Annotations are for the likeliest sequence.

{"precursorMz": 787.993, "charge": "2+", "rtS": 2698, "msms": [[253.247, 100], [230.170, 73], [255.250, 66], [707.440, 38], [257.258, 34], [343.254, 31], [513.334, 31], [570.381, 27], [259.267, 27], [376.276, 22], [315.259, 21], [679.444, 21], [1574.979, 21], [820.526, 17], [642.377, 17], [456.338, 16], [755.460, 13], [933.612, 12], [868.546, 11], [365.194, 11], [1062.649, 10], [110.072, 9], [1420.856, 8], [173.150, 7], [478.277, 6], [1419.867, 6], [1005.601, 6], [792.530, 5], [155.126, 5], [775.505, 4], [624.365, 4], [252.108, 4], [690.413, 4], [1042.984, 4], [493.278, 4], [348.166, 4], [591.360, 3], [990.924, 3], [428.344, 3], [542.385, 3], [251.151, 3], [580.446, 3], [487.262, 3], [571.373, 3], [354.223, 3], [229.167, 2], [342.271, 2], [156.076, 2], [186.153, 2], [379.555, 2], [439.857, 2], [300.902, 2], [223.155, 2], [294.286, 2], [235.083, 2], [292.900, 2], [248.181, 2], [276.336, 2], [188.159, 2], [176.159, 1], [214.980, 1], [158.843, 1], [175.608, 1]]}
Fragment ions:
- 376.276: y1 +K(+229.16)
- 513.334: y2 +H
- 642.377: y3 +E
- 755.460: y4 +I
- 868.546: y5 +L
- 1005.601: y6 +H
- 343.254: b1 +(+229.16)-I
- 456.338: b2 +L
- 570.381: b3 +N
- 707.440: b4 +H
- 354.223: b4++
- 820.526: b5 +L
- 933.612: b6 +I
- 1062.649: b7 +E
- 624.365: y3-H2O
- 690.413: b4-NH3
- 315.259: a1
- 428.344: a2
- 542.385: a3
- 679.444: a4
- 792.530: a5
- 1574.979: parent
- 365.194: LNH internal
- 478.277: LNHL internal
- 493.278: HLIE internal
- 110.072: Imm-H
- 230.170: whole tag
Likeliest peptide: (+229.16)-ILNHLIEHK(+229.16)
Probability: 0.99
Could also be: none in contention
Mods: a TMT 6/10/11-plex tag on the N-terminus and a TMT 6/10/11-plex tag on K9
Formula: C67[13C]8H125N17[15N]2O17
Theoretical neutral mass: 1573.9710 Da
Intensity explained: 58%
Backbone bonds with an ion: 8 of 8
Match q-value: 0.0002
Protein: UTP--glucose-1-phosphate uridylyltransferase (KIW84_021447, A0A9D4Y9Y0)
Position in protein: 234-242
Taxon: Pisum sativum
Precursor neutral mass: 1573.971 Da
Order taken from the database: none

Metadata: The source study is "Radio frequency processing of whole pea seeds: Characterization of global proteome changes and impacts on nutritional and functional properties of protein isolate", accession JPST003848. The biological material was derived from Lathyrus oleraceus subsp. oleraceus. Recorded for this sample: material: seed protein isolate. Digest: trypsin. Run on Q Exactive.